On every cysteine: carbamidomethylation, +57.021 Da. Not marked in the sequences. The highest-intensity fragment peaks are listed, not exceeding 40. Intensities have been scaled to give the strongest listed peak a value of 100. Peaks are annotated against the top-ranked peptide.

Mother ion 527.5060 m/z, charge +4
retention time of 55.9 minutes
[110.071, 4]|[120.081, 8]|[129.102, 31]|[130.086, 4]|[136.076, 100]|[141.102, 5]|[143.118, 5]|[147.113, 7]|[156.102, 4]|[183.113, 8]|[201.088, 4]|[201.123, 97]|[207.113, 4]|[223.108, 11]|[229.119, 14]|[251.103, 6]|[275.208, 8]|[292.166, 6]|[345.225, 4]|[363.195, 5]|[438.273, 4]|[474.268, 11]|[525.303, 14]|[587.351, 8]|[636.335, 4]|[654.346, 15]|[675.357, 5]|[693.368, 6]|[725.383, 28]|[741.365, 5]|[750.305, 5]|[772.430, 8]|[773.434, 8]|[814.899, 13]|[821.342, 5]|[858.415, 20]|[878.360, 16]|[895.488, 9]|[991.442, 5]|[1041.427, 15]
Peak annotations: 120.081: imm F; 129.102: y1-H2O+; 130.086: y1-NH3+; 136.076: imm Y; 147.113: y1+; 201.088: int(EA); 201.123: a2+; 223.108: int(YS-CO); 229.119: b2+; 251.103: int(YS); 275.208: y2+; 292.166: int(YK); 363.195: y6++; 438.273: y3+; 525.303: y4+; 636.335: y5-H2O+; 654.346: y5+; 725.383: y6+; 741.365: y13++; 814.899: y14++; 858.415: y15++; 895.488: y8+
Top candidate: DLYSFDRDEAGLAESYKK (confidence 99%)
Formula: C93H139N23O33 | Error: +2.1 ppm | Explained intensity: 77% | Bond coverage: 11 of 17 | Measured neutral mass: 2105.995 Da | Order taken from the database: D1-L2, D6-A10, G11-L12

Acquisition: The protease here was trypsin. Run on Orbitrap Exploris 480, fragmented with HCD.